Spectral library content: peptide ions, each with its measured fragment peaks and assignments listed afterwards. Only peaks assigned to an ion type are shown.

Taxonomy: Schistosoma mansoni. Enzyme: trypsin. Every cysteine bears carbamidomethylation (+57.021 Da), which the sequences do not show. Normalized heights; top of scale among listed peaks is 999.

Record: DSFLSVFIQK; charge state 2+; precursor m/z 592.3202
84.045	69	immonium Q-NH3
84.081	115	immonium K-NH3
86.097	568	immonium L/I
101.071	53	immonium Q
120.081	999	immonium F
129.102	133	y1-H2O
130.086	61	y1-NH3
147.113	77	y1
175.071	61	a2
203.066	34	b2
258.144	121	y2-NH3
275.171	86	y2
332.123	127	b3-H2O
334.176	113	int SVF
350.134	30	b3
388.255	45	y3
447.261	44	int FLSV
535.324	54	y4
721.425	108	y6
834.513	34	y7
Reliability: 0.99